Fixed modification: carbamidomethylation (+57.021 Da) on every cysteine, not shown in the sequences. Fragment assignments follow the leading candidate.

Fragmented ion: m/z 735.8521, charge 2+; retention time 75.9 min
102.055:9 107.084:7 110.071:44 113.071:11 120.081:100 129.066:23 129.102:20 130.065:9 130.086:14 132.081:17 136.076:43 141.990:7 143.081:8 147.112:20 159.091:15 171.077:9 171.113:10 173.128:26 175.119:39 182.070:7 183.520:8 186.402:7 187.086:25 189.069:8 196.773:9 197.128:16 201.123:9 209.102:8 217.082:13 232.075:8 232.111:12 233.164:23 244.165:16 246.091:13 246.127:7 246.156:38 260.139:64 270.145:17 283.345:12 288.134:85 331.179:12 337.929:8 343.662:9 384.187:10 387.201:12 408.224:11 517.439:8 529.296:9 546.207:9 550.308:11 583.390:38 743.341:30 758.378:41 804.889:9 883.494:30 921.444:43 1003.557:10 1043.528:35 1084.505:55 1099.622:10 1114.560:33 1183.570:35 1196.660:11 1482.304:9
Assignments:
175.119,y1 +R
758.378,y7
921.444,y8 +Y
1084.505,y9 +Y
1183.570,y10 +V
288.134,b2 +TW
387.201,b3 +V
384.187,y3-NH3
260.139,a2
102.055,Imm-E
136.076,Imm-Y
159.091,Imm-W
ID: TWVYYSGVNPER
Estimated confidence: highly likely, 90%
Calculated monoisotopic mass: 1469.6939 Da
Share of listed intensity explained: 34%
Cleavages seen: 5 of 11
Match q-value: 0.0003
Taxon: Dicentrarchus labrax

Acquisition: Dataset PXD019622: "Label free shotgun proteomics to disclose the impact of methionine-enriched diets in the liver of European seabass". The sample derives from Dicentrarchus labrax. Recorded for this sample: material: liver; time: 85 days of feeding. Digestion of the proteins employed trypsin. These spectra were measured on Q Exactive.